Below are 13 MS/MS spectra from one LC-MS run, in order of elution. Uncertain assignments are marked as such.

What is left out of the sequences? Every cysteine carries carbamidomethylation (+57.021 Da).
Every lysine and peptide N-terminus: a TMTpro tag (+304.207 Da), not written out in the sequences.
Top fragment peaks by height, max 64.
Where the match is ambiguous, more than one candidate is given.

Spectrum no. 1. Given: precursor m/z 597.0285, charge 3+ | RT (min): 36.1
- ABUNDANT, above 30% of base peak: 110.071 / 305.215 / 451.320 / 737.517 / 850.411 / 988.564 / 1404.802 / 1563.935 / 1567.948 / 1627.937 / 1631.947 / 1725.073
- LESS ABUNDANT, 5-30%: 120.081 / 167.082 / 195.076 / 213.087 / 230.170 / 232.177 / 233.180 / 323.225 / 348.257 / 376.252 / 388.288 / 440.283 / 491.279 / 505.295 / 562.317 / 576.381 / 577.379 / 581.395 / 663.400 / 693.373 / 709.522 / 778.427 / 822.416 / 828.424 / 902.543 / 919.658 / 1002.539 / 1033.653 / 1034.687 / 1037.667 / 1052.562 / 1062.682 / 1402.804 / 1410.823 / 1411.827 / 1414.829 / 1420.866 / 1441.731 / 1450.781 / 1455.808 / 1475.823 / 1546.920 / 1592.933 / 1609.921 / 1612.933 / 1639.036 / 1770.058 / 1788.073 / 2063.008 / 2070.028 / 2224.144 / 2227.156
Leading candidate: KPIDM[Oxidation]EK
Confidence in the match: very likely, 90%
Explained peaks:
ion	m/z
intact tag	305.22
y(1)	451.32
y(3)-CH4SO	663.40
a(1)	709.52
b(1)	737.52
y(4)-CH4SO	778.43
a(3)	919.66
y(6)-CH4SO	988.56
a(4)	1034.69
y(6)	1052.56
b(4)	1062.68

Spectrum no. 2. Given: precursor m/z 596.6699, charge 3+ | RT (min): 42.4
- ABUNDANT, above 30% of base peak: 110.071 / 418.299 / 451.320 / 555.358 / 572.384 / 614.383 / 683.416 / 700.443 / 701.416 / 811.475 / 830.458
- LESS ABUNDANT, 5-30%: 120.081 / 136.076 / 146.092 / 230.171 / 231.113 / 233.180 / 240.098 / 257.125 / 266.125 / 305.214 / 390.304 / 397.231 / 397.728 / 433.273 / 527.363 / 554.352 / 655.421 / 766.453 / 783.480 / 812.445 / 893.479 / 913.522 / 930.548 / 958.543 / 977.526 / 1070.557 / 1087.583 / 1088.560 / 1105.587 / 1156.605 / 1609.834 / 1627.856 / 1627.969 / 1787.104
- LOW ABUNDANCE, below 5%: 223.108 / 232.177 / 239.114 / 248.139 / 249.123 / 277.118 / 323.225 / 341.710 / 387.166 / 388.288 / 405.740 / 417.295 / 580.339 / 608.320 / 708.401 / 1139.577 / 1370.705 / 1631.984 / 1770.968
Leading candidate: LHQQFESYK
Confidence in the match: near certain, 99%
Explained peaks:
ion	m/z
immonium H	110.07
immonium F	120.08
immonium Y	136.08
int(FE-CO)	249.12
int(QQ)	257.13
int(HQ)	266.13
int(FE)	277.12
intact tag	305.21
a(1)	390.30
b(4)-H2O 2+	397.23
b(4)-NH3 2+	397.73
b(1)	418.30
y(1)	451.32
a(2)	527.36
b(2)	555.36
y(7)-H2O 2+	608.32
y(2)	614.38
a(3)	655.42
b(3)	683.42
y(3)	701.42
a(4)	783.48
b(4)	811.48
y(4)-H2O	812.45
y(4)	830.46
a(5)	930.55
b(5)	958.54
y(5)	977.53
b(6)-NH3	1070.56
b(6)	1087.58
y(6)-NH3	1088.56
y(6)	1105.59
b(7)-H2O	1156.61
y(8)	1370.71

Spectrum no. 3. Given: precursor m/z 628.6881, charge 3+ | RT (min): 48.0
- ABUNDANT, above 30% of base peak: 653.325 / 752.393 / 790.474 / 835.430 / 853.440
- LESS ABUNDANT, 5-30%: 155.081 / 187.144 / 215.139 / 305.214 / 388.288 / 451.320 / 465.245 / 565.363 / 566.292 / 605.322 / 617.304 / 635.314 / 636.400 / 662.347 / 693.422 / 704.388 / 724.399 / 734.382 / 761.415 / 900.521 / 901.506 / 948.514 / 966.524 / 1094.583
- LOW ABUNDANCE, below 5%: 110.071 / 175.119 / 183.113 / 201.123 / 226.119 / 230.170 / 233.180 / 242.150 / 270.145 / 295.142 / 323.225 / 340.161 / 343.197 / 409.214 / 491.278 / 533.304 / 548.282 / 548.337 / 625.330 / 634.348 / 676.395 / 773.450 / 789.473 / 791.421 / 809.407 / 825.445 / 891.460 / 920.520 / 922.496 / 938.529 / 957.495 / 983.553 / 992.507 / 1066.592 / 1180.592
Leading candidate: CTSVTLQPGANK
Confidence in the match: near certain, 99%
Explained peaks:
ion	m/z
int(PG)	155.08
int(VT-H2O)	183.11
int(TL-CO)	187.14
int(VT)	201.12
int(TL)	215.14
int(QP)	226.12
int(LQ)	242.15
intact tag	305.21
int(PGAN)	340.16
int(TLQ)	343.20
y(1)	451.32
b(1)	465.25
b(2)-H2O	548.28
y(2)-NH3	548.34
y(2)	565.36
b(2)	566.29
a(3)	625.33
b(3)-H2O	635.31
y(3)	636.40
b(3)	653.33
y(4)-NH3	676.40
y(4)	693.42
a(4)	724.40
b(4)-H2O	734.38
b(4)	752.39
y(5)-NH3	773.45
y(5)	790.47
a(5)	825.45
b(5)-H2O	835.43
b(5)	853.44
y(6)-NH3	901.51
a(6)	938.53
b(6)-H2O	948.51
b(6)	966.52
a(7)	1066.59
b(7)	1094.58

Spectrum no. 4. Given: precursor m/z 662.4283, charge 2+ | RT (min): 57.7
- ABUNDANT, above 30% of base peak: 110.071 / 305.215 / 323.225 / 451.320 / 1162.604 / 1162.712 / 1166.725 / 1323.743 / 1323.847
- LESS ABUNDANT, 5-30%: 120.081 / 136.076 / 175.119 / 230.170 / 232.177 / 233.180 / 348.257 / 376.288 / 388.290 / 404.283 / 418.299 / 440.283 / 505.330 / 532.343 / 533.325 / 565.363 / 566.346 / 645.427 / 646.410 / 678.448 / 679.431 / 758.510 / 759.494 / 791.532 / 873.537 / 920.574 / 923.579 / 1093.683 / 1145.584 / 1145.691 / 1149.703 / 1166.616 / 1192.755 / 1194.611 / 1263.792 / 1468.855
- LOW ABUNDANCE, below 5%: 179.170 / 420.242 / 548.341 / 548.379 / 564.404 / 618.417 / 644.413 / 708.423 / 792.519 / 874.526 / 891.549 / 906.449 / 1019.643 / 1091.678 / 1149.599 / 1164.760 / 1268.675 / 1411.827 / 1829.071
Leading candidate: VAVALDK
Confidence in the match: likely, 80%
Explained peaks:
ion	m/z
intact tag	305.22
a(1)	376.29
b(1)	404.28
y(1)	451.32
y(2)-H2O	548.34
y(2)	566.35
b(4)	645.43
y(3)	679.43
b(5)	758.51
b(6)	873.54
y(6)	920.57
parent	1323.85

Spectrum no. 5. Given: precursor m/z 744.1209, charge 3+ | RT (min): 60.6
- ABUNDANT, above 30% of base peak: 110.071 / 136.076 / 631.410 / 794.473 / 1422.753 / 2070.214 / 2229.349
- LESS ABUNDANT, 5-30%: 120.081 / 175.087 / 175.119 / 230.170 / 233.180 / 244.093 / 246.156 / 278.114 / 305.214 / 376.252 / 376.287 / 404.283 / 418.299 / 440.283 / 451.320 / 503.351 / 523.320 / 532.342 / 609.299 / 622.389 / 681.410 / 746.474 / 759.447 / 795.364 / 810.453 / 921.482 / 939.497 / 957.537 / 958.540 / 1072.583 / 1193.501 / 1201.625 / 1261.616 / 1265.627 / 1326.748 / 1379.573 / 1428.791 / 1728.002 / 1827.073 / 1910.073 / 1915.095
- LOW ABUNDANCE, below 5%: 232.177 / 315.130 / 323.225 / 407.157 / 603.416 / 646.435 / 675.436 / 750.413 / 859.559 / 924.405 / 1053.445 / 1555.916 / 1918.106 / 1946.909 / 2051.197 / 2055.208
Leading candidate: VVTAALKEETEK
Confidence in the match: very likely, 90%
Explained peaks:
ion	m/z
intact tag	305.21
a(1)	376.29
b(1)	404.28
y(1)	451.32
b(2)	503.35
b(7) 2+	646.44
b(4)	675.44
y(3)	681.41
b(5)	746.47
y(4)	810.45
b(6)	859.56
y(5)-H2O	921.48
y(5)	939.50
y(8)	1555.92
y(10)	1728.00
y(11)	1827.07

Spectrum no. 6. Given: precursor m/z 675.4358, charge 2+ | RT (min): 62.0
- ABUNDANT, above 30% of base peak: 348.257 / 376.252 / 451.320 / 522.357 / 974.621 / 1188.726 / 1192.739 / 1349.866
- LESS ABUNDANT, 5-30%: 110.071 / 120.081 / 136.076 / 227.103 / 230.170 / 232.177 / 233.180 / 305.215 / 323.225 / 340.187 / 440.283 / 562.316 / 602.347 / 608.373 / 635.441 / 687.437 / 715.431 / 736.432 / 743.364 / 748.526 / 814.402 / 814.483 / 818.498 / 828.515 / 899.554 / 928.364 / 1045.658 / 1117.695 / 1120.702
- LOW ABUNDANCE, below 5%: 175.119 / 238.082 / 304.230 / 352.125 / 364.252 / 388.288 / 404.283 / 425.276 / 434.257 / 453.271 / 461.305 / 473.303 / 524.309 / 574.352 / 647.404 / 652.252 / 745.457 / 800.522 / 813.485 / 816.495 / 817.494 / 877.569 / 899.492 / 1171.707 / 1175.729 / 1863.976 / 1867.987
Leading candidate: APELLAK
Confidence in the match: near certain, 99%
Explained peaks:
ion	m/z
int(PE)	227.10
intact tag	305.22
int(PEL)	340.19
a(1)	348.26
b(1)	376.25
y(1)	451.32
int(PELL)	453.27
b(2)	473.30
y(2)	522.36
int(PELLA)	524.31
a(3)	574.35
b(3)	602.35
y(3)	635.44
a(4)	687.44
b(4)	715.43
y(4)	748.53
a(5)	800.52
b(5)	828.52
y(5)	877.57
b(6)	899.55
y(6)	974.62
parent	1349.87

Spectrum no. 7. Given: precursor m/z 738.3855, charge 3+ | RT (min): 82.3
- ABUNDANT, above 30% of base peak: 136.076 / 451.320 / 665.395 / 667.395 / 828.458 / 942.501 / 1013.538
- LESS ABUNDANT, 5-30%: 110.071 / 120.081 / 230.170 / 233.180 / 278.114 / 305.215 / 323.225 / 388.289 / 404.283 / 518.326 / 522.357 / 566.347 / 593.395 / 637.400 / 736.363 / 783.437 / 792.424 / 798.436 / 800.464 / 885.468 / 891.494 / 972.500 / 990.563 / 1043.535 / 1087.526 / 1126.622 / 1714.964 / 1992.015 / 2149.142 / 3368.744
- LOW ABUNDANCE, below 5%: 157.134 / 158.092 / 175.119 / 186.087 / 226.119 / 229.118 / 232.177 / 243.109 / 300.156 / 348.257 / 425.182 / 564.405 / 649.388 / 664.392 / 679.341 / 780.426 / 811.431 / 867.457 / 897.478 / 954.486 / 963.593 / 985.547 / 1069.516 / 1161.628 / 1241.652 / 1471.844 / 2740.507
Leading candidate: VNFYNALDSSMTDK
Confidence in the match: near certain, 99%
Explained peaks:
ion	m/z
immonium F	120.08
immonium Y	136.08
int(NA-CO)	158.09
int(NA)	186.09
int(LD)	229.12
int(YN)	278.11
int(ALD)	300.16
intact tag	305.22
b(1)	404.28
int(NFY)	425.18
y(1)	451.32
b(2)	518.33
y(2)	566.35
a(3)	637.40
y(3)-H2O	649.39
b(3)	665.40
y(3)	667.40
y(4)-H2O	780.43
y(4)	798.44
a(4)	800.46
b(4)-NH3	811.43
b(4)	828.46
y(5)-H2O	867.46
y(5)	885.47
b(5)	942.50
y(6)-H2O	954.49
y(6)	972.50
a(6)	985.55
b(6)	1013.54
y(7)-H2O	1069.52
y(7)	1087.53
b(7)	1126.62
b(8)	1241.65

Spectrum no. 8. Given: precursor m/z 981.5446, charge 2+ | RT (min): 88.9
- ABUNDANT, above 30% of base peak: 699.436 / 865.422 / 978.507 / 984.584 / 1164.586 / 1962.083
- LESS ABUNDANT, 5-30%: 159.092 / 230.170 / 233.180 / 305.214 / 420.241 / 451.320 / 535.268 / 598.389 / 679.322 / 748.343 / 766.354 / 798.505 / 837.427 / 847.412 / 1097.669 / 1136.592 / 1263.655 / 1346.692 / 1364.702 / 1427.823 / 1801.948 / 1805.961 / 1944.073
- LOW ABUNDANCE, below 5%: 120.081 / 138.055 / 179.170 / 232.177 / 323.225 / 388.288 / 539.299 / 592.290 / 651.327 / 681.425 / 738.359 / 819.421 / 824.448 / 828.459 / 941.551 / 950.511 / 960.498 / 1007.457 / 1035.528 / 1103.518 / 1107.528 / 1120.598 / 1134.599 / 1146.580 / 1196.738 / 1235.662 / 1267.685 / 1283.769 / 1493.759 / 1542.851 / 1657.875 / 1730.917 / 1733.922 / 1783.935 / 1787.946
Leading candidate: DDGSSVIWVTFK
Confidence in the match: near certain, 99%
Explained peaks:
ion	m/z
immonium F	120.08
immonium W	159.09
intact tag	305.21
b(1)	420.24
y(1)	451.32
b(2)	535.27
b(3)	592.29
y(2)	598.39
a(4)	651.33
b(4)	679.32
y(3)-H2O	681.43
y(3)	699.44
a(5)	738.36
b(5)-H2O	748.34
b(5)	766.35
y(4)	798.51
a(6)	837.43
b(6)-H2O	847.41
b(6)	865.42
a(7)	950.51
b(7)-H2O	960.50
b(7)	978.51
y(5)	984.58
y(6)	1097.67
a(8)	1136.59
b(8)-H2O	1146.58
b(8)	1164.59
y(7)	1196.74
a(9)	1235.66
b(9)	1263.66
y(8)	1283.77
b(10)-H2O	1346.69
b(10)	1364.70
y(10)	1427.82
b(11)-H2O	1493.76
y(11)	1542.85
parent	1962.08

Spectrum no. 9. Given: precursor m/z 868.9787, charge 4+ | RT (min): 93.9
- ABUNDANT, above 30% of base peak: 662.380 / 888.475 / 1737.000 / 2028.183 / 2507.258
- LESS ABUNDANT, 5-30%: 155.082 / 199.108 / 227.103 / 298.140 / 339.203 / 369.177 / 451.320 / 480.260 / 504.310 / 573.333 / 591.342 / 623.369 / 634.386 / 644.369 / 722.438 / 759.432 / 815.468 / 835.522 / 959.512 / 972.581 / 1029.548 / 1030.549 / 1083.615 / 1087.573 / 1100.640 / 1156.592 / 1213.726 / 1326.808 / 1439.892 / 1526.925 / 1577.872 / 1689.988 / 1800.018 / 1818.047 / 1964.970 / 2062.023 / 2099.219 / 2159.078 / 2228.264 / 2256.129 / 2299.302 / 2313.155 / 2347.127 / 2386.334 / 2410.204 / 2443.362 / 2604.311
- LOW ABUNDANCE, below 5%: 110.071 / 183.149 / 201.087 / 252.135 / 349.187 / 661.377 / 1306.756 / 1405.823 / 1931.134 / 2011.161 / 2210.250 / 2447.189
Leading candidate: AGASAPEAAGSAEAPLQYSLLLQHLVGDK
Confidence in the match: near certain, 99%
Explained peaks:
ion	m/z
immonium H	110.07
int(PE-CO)	199.11
int(EA)	201.09
int(PE)	227.10
int(APE)	298.14
int(PLQ)	339.20
int(APEA)	369.18
y(1)	451.32
b(3)	504.31
b(4)-H2O	573.33
b(4)	591.34
y(3)	623.37
a(5)	634.39
b(5)	662.38
y(4)	722.44
b(6)	759.43
y(5)	835.52
b(7)	888.48
b(8)	959.51
y(6)	972.58
b(9)	1030.55
y(7)-NH3	1083.62
b(10)	1087.57
y(7)	1100.64
b(11)-H2O	1156.59
y(8)	1213.73
y(9)	1326.81
y(10)	1439.89
y(11)	1526.93
y(12)	1689.99
y(13)	1818.05
y(14)	1931.13
y(15)-NH3	2011.16
y(15)	2028.18
y(16)	2099.22
y(17)-H2O	2210.25
y(17)	2228.26
y(18)	2299.30
y(19)	2386.33
y(20)	2443.36

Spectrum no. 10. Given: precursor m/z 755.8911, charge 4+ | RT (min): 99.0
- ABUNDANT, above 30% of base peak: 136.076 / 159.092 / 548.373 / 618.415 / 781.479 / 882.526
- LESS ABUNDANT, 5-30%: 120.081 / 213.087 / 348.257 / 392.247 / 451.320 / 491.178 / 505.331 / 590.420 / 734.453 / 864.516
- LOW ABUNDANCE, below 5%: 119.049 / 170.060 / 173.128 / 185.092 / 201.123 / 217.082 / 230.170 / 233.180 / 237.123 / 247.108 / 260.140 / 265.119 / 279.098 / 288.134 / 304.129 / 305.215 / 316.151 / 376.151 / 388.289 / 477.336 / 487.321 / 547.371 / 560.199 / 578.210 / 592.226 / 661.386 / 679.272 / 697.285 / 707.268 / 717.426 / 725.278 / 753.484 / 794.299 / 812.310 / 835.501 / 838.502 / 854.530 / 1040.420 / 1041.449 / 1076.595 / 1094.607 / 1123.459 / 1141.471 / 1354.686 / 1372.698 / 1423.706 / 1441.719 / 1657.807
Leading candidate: SLIYTPDYDSFSLDTYTWPK
Confidence in the match: near certain, 99%
Explained peaks:
ion	m/z
immonium F	120.08
immonium Y	136.08
immonium W	159.09
int(SL-CO)	173.13
int(PD-CO)	185.09
int(SL)	201.12
int(PD)	213.09
int(DT)	217.08
int(YT-CO)	237.12
int(YT-H2O)	247.11
int(TW-CO)	260.14
int(YT)	265.12
int(DY)	279.10
int(TW)	288.13
intact tag	305.22
int(SLD)	316.15
int(PDY)	376.15
b(1)	392.25
y(1)	451.32
a(2)	477.34
b(2)-H2O	487.32
int(PDYD)	491.18
b(2)	505.33
y(2)	548.37
int(PDYDS)	578.21
a(3)	590.42
b(3)	618.42
y(3)-NH3	717.43
int(PDYDSF)	725.28
y(3)	734.45
a(4)	753.48
b(4)	781.48
y(4)	835.50
a(5)	854.53
b(5)-H2O	864.52
b(5)	882.53
b(7)-H2O	1076.60
b(7)	1094.61
b(9)-H2O	1354.69
b(9)	1372.70
b(10)-H2O	1441.72

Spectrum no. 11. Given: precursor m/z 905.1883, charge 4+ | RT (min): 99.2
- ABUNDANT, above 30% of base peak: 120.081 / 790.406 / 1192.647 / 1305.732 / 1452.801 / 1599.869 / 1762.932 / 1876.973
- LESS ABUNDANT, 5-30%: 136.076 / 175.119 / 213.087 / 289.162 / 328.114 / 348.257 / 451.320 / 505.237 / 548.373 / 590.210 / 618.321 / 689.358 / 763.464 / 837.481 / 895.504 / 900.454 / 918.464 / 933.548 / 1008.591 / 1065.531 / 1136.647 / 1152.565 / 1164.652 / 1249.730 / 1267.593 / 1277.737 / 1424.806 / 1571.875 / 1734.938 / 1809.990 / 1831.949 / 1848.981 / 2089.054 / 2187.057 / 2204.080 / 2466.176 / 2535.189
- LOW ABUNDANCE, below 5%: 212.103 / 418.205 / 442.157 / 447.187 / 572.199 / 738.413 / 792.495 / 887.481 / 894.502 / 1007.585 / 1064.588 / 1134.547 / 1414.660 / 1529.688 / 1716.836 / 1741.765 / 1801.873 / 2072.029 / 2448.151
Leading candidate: RFPVEMQIFFYNPDDFDSFQTAISENR
Confidence in the match: near certain, 99%
Explained peaks:
ion	m/z
immonium F	120.08
immonium Y	136.08
y(1)	175.12
int(NP)	212.10
int(PD)	213.09
y(2)	289.16
int(PDD)	328.11
y(3)	418.21
int(NPDD)	442.16
y(4)	505.24
int(PDDFD)	590.21
y(5)	618.32
y(6)	689.36
y(7)	790.41
y(8)-H2O	900.45
y(8)	918.46
b(5)	933.55
b(6)	1064.59
y(9)	1065.53
y(10)-H2O	1134.55
y(10)	1152.57
a(7)	1164.65
b(7)	1192.65
y(11)	1267.59
a(8)	1277.74
b(8)	1305.73
y(12)	1414.66
a(9)	1424.81
b(9)	1452.80
y(13)	1529.69
a(10)	1571.88
b(10)	1599.87
a(11)	1734.94
y(15)	1741.77
b(11)	1762.93
a(12)	1848.98
b(12)	1876.97
b(14)-NH3	2072.03
b(14)	2089.05
b(15)-NH3	2187.06
b(15)	2204.08
b(17)-H2O	2448.15
b(17)	2466.18
b(18)-H2O	2535.19
Likely interfering peptide: FTANVGIQIVGDDLTVTNPK, charge 3, m/z 904.18; its peaks: y(1) 451.32, y(2) 548.37, b(4) 738.41, y(4) 763.46, b(5) 837.48, b(6) 894.50, b(7) 1007.59

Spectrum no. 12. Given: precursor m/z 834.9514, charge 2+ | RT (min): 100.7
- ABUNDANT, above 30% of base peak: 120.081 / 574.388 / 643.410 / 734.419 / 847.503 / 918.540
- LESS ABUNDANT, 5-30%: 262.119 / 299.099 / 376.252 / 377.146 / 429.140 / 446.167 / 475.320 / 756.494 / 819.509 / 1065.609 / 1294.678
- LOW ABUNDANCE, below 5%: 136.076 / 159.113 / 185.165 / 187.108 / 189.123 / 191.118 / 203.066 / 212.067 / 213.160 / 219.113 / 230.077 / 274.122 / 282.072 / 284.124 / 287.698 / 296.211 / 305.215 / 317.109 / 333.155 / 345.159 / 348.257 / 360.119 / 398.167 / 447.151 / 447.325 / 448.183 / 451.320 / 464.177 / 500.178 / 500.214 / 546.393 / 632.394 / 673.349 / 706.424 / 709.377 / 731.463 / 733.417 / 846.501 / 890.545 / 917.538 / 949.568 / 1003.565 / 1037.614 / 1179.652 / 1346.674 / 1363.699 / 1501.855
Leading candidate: AVVCLAFNDSVLG
Confidence in the match: near certain, 99%
Explained peaks:
ion	m/z
immonium F	120.08
int(SV-CO)	159.11
int(VL-CO)	185.17
int(SV)	187.11
y(2)	189.12
int(AF-CO)	191.12
int(DS)	203.07
int(VL)	213.16
int(AF)	219.11
int(ND)	230.08
int(FN)	262.12
int(CL)	274.12
int(NDS-H2O)	299.10
intact tag	305.22
int(NDS)	317.11
int(AFN)	333.16
int(CLA)	345.16
a(1)	348.26
b(1)	376.25
int(FND)	377.15
a(2)	447.33
int(AFND)	448.18
int(FNDS)	464.18
b(2)	475.32
a(3)	546.39
b(3)	574.39
a(4)	706.42
b(4)	734.42
a(5)	819.51
b(5)	847.50
a(6)	890.55
b(6)	918.54
a(7)	1037.61
b(7)	1065.61
b(8)	1179.65
b(9)	1294.68
b(10)-H2O	1363.70

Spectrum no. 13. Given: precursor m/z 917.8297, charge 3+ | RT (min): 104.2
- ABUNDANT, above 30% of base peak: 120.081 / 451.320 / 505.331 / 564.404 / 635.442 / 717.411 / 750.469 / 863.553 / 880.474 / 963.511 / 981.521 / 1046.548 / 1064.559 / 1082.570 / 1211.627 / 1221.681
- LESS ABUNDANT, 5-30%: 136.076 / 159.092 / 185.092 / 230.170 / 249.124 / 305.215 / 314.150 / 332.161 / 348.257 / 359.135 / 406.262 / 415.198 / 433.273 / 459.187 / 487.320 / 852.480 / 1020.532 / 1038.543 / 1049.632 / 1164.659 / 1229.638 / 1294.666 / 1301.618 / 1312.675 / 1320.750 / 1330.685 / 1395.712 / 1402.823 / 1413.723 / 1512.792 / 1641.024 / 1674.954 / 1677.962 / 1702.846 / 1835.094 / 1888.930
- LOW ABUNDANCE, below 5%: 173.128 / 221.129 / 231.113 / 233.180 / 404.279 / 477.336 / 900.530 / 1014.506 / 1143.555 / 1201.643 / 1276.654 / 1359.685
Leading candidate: TVPDYTTFTTVGDWLDAIK
Confidence in the match: near certain, 99%
Explained peaks:
ion	m/z
immonium F	120.08
immonium Y	136.08
immonium W	159.09
int(TF-CO)	221.13
int(TF-H2O)	231.11
int(TF)	249.12
intact tag	305.22
int(GDW)	359.14
b(1)	406.26
int(DWL)	415.20
y(1)	451.32
a(2)	477.34
b(2)-H2O	487.32
b(2)	505.33
y(2)	564.40
y(3)	635.44
b(4)	717.41
y(4)	750.47
a(5)	852.48
y(5)	863.55
b(5)	880.47
b(6)-H2O	963.51
b(6)	981.52
y(6)	1049.63
b(7)-H2O	1064.56
b(7)	1082.57
y(7)	1164.66
a(8)	1201.64
b(8)-H2O	1211.63
y(8)	1221.68
b(8)	1229.64
b(9)-H2O	1312.68
y(9)	1320.75
b(9)	1330.69
b(10)-H2O	1413.72
b(11)-H2O	1512.79
b(13)	1702.85
b(14)	1888.93

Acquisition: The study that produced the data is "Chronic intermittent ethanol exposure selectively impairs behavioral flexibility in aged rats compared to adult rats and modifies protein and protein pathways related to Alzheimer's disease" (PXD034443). This sample is of Rattus norvegicus origin. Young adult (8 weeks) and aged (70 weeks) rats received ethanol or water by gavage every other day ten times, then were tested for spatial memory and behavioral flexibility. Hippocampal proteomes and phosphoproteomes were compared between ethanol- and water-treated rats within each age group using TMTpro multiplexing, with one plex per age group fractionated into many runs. Sample conditions: material: hippocampus; time: aged (70 weeks old at start); tmt mix: ethanol gavage and water gavage rats; fraction: 8. Protease: trypsin. Measured on Q Exactive HF.